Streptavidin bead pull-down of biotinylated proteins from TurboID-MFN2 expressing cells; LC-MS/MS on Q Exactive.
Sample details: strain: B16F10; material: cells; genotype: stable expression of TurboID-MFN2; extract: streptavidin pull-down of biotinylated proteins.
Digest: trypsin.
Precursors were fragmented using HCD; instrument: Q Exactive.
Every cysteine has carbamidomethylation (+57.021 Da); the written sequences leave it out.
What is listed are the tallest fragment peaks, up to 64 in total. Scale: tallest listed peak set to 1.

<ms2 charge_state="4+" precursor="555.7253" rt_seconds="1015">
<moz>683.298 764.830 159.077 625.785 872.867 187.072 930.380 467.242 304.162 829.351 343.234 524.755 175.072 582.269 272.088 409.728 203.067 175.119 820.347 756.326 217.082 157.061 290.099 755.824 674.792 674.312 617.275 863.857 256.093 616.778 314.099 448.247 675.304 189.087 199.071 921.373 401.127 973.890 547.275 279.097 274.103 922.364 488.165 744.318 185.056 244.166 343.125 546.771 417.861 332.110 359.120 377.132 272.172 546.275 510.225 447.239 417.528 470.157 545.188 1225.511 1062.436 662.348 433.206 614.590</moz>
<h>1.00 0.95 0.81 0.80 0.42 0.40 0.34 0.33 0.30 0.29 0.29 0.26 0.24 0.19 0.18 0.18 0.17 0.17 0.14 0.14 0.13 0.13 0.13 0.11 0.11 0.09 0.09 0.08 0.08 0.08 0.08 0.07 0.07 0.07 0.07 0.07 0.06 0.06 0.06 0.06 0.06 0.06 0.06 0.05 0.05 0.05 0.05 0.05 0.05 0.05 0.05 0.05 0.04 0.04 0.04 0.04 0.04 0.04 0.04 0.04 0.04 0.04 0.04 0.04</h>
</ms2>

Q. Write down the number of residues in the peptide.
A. Length: 19 residues.

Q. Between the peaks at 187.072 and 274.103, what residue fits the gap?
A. Subtraction gives 87.031, which matches the residue mass of serine (S) (87.032).

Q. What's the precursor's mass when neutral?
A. That works out to 2218.872 Da: (m/z − 1.00728) × 4.

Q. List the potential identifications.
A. DASSDSEYDSDDDRTKEER
Conf.: confident

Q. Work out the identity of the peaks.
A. 175.12 y1 | 304.16 y2 | 433.21 y3 | 662.35 y5 | 409.73 y6++ | 467.24 y7++ | 524.76 y8++ | 582.27 y9++ | 625.79 y10++ | 417.53 y10+++ | 683.30 y11++ | 764.83 y12++ | 510.23 y12+++ | 829.35 y13++ | 872.87 y14++ | 930.38 y15++ | 973.89 y16++ | 187.07 b2 | 274.10 b3 | 616.78 y10-H2O++ | 617.28 y10-NH3++ | 755.82 y12-H2O++ | 820.35 y13-H2O++ | 863.86 y14-H2O++ | 921.37 y15-H2O++ | 256.09 b3-H2O | 343.13 b4-H2O | 545.19 b6-H2O | 159.08 a2 | 157.06 SS-H2O internal | 175.07 SS internal | 185.06 SD-H2O internal | 189.09 SE-CO internal | 199.07 SE-H2O internal | 203.07 SD internal | 217.08 SE internal | 272.09 SSD-H2O internal | 279.10 YD internal | 290.10 SSD internal | 314.10 DSE-H2O internal | 332.11 DSE internal | 377.13 SSDS internal | 417.86 y10+++ 13C | 756.33 y12-H2O++ 13C

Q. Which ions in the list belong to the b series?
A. b2 and b3.